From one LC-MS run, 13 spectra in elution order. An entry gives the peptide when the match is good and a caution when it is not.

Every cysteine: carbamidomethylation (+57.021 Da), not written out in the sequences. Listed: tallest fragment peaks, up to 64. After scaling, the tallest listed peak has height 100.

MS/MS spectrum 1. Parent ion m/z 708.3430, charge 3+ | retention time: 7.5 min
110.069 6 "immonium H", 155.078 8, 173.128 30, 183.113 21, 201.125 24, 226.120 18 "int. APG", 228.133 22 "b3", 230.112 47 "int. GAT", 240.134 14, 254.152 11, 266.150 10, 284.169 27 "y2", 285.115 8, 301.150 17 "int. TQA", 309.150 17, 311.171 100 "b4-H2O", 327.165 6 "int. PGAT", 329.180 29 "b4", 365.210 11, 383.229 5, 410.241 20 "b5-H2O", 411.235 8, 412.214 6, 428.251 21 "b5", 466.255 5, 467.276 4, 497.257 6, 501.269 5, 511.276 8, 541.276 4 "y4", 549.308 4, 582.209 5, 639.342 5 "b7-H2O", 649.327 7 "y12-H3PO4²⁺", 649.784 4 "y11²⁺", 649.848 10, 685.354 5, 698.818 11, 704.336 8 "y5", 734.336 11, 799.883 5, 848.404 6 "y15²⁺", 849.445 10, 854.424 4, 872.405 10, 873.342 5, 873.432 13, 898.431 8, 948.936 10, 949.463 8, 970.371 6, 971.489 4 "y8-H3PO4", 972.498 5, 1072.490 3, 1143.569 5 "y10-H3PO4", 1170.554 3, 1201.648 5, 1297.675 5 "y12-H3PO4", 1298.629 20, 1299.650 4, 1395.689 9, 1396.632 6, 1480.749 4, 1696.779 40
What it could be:
- GAVTVTQAPGATVVS[Phospho]YQEHK (prob. 90%)
- GAVTVTQAPGAT[Phospho]VVSYQEHK (prob. 10%)

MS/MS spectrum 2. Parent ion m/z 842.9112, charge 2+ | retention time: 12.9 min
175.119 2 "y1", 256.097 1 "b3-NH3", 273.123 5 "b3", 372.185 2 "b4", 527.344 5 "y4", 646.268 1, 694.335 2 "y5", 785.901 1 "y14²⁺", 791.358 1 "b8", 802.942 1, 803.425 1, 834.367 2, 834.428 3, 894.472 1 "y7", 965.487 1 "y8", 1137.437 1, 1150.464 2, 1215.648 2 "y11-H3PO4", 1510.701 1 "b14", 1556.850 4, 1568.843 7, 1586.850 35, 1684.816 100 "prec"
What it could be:
- NSAVFSNALSS[Phospho]PVRR (prob. 85%)
- anything else (prob. 15%)

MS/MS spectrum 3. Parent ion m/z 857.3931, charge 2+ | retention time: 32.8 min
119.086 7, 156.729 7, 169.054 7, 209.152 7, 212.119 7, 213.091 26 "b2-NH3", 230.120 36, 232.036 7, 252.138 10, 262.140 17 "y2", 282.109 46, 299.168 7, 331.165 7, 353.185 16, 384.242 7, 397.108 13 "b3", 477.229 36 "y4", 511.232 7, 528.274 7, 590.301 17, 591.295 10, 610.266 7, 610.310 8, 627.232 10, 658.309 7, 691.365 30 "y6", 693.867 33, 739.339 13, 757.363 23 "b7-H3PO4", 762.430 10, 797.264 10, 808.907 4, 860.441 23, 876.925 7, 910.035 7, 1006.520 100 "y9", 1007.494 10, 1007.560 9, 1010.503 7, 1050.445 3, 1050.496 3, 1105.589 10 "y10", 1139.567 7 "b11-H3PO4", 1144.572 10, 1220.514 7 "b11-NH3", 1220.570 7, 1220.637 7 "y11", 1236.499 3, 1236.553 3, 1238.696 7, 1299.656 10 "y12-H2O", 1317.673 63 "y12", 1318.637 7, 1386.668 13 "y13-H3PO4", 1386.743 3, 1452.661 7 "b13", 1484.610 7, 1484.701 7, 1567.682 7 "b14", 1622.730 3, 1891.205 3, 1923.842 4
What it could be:
- TQS[Phospho]PDVFPATISQDK (prob. 98%)

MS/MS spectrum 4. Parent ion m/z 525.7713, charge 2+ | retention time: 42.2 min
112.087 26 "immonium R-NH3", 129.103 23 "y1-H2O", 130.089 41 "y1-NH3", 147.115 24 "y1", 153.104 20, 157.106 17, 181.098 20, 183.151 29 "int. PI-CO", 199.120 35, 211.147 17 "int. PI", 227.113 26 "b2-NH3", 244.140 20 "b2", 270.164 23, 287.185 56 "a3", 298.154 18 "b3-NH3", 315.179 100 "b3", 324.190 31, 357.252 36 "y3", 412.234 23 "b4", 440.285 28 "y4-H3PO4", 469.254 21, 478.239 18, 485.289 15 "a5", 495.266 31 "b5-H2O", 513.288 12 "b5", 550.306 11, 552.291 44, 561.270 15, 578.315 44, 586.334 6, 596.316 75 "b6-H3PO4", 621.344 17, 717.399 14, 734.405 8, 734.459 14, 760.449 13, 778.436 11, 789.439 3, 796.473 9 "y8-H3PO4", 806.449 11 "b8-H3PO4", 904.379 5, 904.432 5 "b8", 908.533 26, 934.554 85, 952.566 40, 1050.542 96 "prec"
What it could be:
- RSAPTT[Phospho]PIK (prob. 95%)

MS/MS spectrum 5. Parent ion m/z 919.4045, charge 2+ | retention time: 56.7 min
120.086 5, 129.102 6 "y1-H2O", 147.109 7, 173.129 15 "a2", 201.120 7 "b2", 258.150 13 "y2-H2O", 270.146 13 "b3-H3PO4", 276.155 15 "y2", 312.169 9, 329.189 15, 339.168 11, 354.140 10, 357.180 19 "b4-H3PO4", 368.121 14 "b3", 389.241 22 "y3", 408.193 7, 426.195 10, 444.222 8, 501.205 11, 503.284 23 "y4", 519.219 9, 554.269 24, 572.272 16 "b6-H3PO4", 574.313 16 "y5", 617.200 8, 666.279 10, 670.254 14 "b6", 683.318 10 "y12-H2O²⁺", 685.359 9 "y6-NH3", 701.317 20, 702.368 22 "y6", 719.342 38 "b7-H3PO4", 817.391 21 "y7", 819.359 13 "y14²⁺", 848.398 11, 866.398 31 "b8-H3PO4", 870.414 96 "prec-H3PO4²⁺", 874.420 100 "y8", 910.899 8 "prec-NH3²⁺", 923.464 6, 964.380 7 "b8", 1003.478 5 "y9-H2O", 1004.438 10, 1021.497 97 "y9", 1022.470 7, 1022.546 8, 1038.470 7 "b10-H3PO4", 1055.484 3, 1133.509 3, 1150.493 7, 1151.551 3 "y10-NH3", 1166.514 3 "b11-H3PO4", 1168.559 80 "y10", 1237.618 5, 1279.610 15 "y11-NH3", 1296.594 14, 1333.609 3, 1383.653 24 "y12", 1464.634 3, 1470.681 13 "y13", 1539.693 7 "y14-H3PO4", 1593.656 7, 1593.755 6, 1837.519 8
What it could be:
- SIS[Phospho]SSQFFGDQANLEK (prob. 85%)
- S[Phospho]ISSSQFFGDQANLEK (prob. 10%)

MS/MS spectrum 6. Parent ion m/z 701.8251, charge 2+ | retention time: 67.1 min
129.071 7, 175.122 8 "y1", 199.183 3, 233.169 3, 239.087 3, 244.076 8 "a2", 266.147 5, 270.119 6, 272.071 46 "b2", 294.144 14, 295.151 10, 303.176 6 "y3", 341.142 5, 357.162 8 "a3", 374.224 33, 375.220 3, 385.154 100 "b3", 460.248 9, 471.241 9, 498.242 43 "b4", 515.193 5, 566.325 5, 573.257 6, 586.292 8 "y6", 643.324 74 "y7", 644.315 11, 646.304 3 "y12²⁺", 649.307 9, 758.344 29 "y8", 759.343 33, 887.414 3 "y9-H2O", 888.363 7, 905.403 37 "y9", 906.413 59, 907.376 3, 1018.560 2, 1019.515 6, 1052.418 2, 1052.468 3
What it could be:
- [Gln->pyro-Glu]-QCLIFDGPDAGAR (prob. 99%)

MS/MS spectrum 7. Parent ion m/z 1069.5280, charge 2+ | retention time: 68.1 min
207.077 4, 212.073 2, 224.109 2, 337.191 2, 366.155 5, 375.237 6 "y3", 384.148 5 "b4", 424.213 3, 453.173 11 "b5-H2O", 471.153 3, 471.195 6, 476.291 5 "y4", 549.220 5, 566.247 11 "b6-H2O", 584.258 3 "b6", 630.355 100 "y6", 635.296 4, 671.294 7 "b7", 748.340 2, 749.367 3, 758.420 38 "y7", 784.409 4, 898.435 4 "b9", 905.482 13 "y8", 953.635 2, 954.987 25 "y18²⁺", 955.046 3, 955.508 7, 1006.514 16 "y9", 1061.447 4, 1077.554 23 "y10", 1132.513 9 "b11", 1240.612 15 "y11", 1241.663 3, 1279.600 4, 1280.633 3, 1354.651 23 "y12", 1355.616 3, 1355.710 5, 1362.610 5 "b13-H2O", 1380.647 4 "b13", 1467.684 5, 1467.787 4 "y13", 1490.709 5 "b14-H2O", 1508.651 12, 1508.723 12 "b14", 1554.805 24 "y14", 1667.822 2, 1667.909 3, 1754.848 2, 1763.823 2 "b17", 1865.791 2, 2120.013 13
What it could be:
- DNPGSISLNYATFQPGTTVR (prob. 99%)

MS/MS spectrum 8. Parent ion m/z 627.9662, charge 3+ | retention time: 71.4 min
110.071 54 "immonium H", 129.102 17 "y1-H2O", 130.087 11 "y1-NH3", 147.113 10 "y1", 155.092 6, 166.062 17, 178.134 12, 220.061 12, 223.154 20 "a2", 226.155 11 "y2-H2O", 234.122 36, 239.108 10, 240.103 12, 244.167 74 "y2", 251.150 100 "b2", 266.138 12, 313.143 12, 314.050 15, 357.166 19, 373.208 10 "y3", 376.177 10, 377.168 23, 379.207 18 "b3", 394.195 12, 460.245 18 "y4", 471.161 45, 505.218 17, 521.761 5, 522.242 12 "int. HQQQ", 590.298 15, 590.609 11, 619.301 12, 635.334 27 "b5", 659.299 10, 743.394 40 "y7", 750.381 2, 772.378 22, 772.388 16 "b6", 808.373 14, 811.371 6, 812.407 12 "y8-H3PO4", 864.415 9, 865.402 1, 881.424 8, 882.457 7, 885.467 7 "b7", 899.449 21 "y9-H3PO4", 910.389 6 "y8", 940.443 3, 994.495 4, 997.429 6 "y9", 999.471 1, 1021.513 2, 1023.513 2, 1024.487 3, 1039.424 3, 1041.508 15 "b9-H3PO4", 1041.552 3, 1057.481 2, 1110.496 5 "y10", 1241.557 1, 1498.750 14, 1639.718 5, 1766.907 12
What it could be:
- LHQQQHLSS[Phospho]PSVSEPK (prob. 95%)

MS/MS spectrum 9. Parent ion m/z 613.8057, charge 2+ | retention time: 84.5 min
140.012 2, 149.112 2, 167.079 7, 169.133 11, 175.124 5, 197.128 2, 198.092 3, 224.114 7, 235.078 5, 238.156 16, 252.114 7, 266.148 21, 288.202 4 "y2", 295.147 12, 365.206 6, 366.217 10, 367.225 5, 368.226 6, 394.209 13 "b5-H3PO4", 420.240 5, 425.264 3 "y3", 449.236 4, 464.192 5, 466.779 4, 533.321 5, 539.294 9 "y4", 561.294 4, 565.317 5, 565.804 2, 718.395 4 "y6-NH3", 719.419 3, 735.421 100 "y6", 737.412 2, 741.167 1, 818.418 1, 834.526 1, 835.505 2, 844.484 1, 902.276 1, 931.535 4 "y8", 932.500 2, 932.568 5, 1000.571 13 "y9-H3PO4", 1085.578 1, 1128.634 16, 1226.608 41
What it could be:
- AGS[Phospho]PVPVNHLR (prob. 99%)

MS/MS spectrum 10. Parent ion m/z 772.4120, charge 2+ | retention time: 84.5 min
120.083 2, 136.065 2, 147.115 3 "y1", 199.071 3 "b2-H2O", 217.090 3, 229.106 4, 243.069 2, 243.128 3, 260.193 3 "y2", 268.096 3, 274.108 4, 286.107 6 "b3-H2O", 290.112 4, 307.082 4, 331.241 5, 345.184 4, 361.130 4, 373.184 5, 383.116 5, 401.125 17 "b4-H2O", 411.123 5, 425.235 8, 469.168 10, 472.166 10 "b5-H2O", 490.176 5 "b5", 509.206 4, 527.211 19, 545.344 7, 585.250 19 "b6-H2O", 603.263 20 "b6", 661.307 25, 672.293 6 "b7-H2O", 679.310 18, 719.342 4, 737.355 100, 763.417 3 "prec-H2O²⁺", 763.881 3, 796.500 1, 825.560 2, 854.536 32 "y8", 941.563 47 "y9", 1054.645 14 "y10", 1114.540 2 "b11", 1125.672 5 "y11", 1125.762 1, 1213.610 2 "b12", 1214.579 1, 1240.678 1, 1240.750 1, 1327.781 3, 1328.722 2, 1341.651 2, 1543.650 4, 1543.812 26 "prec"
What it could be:
- ESSDALSPLVDVALK (prob. 99%)

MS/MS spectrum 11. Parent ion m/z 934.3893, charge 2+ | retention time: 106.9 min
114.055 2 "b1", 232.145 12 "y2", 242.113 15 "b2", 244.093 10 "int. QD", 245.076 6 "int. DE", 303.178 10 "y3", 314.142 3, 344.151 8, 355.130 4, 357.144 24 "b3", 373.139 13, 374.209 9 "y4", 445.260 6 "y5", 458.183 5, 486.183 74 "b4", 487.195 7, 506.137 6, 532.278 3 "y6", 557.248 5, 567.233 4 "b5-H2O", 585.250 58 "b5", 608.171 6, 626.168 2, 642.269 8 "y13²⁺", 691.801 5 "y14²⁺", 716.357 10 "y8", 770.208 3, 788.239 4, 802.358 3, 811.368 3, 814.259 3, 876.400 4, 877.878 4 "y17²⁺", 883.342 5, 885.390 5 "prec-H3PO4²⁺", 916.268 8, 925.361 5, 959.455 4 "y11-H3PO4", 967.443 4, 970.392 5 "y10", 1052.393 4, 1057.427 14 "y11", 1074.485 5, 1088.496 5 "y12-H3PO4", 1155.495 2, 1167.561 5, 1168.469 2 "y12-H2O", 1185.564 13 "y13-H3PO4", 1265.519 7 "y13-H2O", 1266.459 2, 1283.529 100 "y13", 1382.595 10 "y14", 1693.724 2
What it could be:
- [Acetyl]-AQDEVPESSS[Phospho]PSSAAAGR (prob. 80%)
- [Acetyl]-AQDEVPESS[Phospho]SPSSAAAGR (prob. 15%)

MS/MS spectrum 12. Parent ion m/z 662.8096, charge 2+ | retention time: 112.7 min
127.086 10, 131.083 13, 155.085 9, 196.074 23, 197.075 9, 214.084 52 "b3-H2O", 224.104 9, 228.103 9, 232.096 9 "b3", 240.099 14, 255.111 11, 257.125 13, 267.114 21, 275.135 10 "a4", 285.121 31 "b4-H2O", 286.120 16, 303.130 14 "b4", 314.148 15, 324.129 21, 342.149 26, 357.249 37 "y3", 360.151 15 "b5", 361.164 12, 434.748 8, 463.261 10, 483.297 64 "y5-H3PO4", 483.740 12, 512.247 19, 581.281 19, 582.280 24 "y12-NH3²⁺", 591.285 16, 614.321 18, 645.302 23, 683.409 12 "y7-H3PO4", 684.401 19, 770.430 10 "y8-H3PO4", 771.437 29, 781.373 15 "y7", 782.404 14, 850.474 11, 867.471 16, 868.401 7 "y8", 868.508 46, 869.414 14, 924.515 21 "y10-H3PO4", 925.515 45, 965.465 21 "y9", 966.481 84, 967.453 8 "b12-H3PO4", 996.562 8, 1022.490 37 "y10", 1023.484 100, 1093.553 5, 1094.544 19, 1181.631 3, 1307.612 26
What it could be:
- GSSAGPSSLGS[Phospho]PLK (prob. 98%)

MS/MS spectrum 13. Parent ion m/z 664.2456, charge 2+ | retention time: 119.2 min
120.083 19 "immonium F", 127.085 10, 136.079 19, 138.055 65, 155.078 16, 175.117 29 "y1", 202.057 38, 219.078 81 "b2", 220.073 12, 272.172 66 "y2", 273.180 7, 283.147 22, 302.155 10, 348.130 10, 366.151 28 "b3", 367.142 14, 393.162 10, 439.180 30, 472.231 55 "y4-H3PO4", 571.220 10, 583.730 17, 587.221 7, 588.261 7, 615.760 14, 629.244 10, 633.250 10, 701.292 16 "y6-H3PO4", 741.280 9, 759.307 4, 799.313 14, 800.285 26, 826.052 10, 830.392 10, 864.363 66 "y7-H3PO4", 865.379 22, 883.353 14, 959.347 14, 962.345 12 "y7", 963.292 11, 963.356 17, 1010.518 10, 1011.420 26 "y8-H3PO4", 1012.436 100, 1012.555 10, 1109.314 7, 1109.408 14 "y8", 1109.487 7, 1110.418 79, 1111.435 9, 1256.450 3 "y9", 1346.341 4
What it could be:
- AM[Oxidation]FYNDMS[Phospho]PR (prob. 99%)

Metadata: The study asks how abscisic acid signalling through protein phosphorylation changes during after-ripening, when barley seed dormancy is lost. Phosphoproteomes of embryos from barley grains were compared. Recorded for this sample: organism: Hordeum vulgare; material: seed embryo; extract: phosphopeptide enrichment (HAMMOC). The proteins underwent trypsin digestion. Recorded on TripleTOF 5600.